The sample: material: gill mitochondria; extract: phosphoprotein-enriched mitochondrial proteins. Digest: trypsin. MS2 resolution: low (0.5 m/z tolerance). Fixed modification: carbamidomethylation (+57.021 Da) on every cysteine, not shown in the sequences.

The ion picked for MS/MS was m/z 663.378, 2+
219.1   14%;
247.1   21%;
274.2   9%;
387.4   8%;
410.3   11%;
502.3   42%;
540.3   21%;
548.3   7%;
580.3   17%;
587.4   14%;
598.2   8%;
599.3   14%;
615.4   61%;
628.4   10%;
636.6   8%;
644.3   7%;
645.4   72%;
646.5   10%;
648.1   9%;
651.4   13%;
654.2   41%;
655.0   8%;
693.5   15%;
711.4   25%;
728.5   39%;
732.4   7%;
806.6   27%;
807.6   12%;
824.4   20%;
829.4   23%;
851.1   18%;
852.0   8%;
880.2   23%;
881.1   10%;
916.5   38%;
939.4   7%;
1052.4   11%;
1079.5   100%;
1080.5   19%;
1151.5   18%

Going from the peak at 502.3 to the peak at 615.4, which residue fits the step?
The interval measures 113.1 and matches leucine or isoleucine (L/I), residue mass 113.1.

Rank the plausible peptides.
FVYSTLLDLVR (very high, 99%)

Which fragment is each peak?
mz,ion
274.2,y2
387.4,y3
502.3,y4
615.4,y5
728.5,y6
829.4,y7
916.5,y8
1079.5,y9
540.3,y9++
247.1,b2
410.3,b3
598.2,b5
824.4,b7
939.4,b8
1052.4,b9
1151.5,b10
580.3,b5-H2O
219.1,a2
711.4,b6 or y6-NH3
654.2,precursor-H2O++
1080.5,y9 13C

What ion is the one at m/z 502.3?
m/z 502.3 represents y4, namely the last 4 residues (DLVR), charge 1+.

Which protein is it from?
FAS-associated factor 2-B (CGI_10013075, K1Q3W9), residues 185 to 195; the same sequence is also encoded elsewhere (other genes: 3).

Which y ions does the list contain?
y2, y3, y4, y5, y6, y7, y8 and y9.

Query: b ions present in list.
b2, b3, b5, b7, b8, b9 and b10.